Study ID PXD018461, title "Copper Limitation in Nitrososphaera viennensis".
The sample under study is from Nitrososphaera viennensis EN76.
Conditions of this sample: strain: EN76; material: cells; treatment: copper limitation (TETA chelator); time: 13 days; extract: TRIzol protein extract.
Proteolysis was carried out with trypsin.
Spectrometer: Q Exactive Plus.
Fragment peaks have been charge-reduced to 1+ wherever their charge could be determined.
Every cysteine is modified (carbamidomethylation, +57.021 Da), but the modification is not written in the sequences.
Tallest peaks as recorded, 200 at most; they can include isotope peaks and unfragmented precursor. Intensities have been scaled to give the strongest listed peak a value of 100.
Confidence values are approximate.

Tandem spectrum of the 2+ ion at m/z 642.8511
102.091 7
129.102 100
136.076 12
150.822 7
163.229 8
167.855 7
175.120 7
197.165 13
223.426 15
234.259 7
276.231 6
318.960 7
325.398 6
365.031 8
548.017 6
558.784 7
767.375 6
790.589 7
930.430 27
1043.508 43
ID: KIIYLYNSDR
Certainty: high
Molecular formula: C59H93N15O17
Cleavages seen: 4 of 9
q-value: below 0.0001
Organism: Nitrososphaera viennensis
Precursor neutral mass: 1283.688 Da
What each peak is:
Y immonium: 136.076
y(1): 175.120
y(6): 767.375
y(7): 930.430
y(8): 1043.508